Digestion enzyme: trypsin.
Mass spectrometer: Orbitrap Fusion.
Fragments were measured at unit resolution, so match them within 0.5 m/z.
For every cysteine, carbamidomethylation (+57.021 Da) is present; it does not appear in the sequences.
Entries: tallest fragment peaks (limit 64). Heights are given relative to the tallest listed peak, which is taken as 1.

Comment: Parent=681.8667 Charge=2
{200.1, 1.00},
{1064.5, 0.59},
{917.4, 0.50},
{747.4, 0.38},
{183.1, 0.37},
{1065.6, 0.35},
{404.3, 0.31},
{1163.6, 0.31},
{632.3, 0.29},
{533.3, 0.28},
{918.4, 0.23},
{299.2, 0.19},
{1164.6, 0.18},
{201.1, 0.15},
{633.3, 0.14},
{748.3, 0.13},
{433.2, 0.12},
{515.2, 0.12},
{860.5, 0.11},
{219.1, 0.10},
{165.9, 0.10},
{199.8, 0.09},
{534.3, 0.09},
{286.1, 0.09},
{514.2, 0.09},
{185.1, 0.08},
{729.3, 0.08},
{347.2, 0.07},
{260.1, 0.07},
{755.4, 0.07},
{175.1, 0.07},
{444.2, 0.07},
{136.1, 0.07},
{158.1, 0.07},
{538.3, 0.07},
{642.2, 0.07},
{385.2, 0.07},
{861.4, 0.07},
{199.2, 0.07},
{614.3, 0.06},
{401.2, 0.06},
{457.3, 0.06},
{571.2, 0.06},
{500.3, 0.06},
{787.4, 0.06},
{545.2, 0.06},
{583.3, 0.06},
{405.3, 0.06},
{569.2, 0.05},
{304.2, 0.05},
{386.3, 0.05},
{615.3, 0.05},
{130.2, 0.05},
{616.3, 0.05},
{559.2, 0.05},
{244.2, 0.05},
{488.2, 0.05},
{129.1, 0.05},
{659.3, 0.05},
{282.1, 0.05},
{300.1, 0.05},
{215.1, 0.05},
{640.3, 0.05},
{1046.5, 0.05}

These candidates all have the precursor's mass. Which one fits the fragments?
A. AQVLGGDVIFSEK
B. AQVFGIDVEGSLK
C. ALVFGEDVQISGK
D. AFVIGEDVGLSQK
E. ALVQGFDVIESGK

(B)

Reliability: 99%
Fragment assignments: 260.1: y2, 347.2: y3, 404.3: y4, 533.3: y5, 632.3: y6, 747.4: y7, 860.5: y8, 917.4: y9, 1064.5: y10, 1163.6: y11, 200.1: b2, 299.2: b3, 129.1: y1-H2O, 515.2: y5-H2O, 614.3: y6-H2O, 729.3: y7-H2O, 1046.5: y10-H2O, 183.1: b2-NH3, 282.1: b3-NH3, 405.3: y4 isotope, 534.3: y5 isotope, 633.3: y6 isotope, 748.3: y7 isotope, 861.4: y8 isotope, 918.4: y9 isotope, 1065.6: y10 isotope, 1164.6: y11 isotope